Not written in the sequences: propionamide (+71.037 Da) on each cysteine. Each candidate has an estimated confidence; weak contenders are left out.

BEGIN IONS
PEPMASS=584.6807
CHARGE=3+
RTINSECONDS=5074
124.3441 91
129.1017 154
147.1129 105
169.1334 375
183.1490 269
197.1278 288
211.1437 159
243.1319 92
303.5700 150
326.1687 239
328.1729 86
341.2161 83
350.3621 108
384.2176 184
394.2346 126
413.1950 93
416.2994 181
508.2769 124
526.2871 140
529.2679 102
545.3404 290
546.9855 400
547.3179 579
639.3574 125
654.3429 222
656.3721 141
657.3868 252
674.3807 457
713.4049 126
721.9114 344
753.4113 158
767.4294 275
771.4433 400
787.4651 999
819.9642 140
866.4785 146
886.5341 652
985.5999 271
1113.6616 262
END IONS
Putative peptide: LPVESIQVVLEELRK
Match confidence: 0.99
PTMs: none
Molecular formula: C79H138N20O24
Calculated monoisotopic mass: 1751.0193 Da
Error: +0.6 ppm
Bond coverage: 13 of 14
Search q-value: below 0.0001
Observed mass: 1751.020 Da
Stretches of unproven order: L13-R14
Interpreted peaks:
| m/z | ion |
|---|---|
| 129.1017 | y1-H2O |
| 147.1129 | y1 |
| 169.1334 | internal PV-CO |
| 183.1490 | a2 |
| 197.1278 | internal PV |
| 211.1437 | b2 |
| 243.1319 | internal LE |
| 326.1687 | internal PVE |
| 341.2161 | internal IQV |
| 394.2346 | y6 2+ |
| 416.2994 | y3 |
| 508.2769 | b5-H2O |
| 526.2871 | b5 |
| 545.3404 | y4 |
| 546.9855 | y14 3+ |
| 547.3179 | y14 3+ 13C |
| 654.3429 | internal PVESIQ |
| 656.3721 | y5-H2O |
| 657.3868 | y11 2+ |
| 674.3807 | y5 |
| 713.4049 | y12-NH3 2+ |
| 721.9114 | y12 2+ |
| 767.4294 | b7 |
| 771.4433 | y13 2+ |
| 787.4651 | y6 |
| 819.9642 | y14 2+ |
| 886.5341 | y7 |
| 985.5999 | y8 |
| 1113.6616 | y9 |

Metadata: Organism of origin: Bos taurus. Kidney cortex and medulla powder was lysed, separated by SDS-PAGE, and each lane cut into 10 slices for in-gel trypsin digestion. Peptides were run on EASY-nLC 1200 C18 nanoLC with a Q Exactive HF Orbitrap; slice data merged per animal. The sample: strain: German Holstein; material: kidney cortex and medulla; medium: total mixed ration, 15% crude protein. Proteolytic enzyme: trypsin. Instrument: Q Exactive HF.